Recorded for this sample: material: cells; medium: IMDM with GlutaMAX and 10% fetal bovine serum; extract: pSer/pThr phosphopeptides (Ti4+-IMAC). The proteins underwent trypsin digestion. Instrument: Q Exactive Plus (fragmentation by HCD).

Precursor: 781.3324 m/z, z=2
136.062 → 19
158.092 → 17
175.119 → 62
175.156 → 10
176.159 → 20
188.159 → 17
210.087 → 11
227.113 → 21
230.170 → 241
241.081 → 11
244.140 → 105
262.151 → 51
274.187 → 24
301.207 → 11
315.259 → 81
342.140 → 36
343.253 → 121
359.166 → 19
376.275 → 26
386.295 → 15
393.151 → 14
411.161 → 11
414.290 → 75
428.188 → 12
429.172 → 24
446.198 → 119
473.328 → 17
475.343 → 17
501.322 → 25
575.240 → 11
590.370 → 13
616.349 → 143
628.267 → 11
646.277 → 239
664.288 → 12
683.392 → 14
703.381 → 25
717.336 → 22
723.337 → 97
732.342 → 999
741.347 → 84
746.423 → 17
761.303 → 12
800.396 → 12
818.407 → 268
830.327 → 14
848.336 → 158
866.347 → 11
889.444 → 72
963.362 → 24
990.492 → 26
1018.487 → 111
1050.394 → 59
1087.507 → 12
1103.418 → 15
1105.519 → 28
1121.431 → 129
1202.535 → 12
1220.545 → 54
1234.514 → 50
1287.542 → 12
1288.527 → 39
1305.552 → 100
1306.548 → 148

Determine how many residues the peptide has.
The peptide is 12 residues long.

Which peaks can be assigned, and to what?
y1-NH3 (158.092), y1 (175.119), intact tag (230.170), y2-H3PO4 (244.140), a1 (315.259), b1 (343.253), y3-H3PO4 (359.166), a2 (386.295), b2 (414.290), y4-H3PO4 (446.198), a3 (473.328), b3 (501.322), y5-H3PO4 (575.240), b4 (616.349), y6-H3PO4 (646.277), b5 (703.381), prec-H3PO4++ (732.342), y7-H3PO4 (761.303), b6-H2O (800.396), b6 (818.407), y8-H3PO4 (848.336), b7 (889.444), y9-H3PO4 (963.362), a8 (990.492), b8 (1018.487), y10-H3PO4 (1050.394), b9-H2O (1087.507), b9 (1105.519), y11-H3PO4 (1121.431), b10-H2O (1202.535), b10 (1220.545)

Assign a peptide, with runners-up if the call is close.
[+229.1629]-LASDSDAESDS[+79.9663]R (confidence 0.95)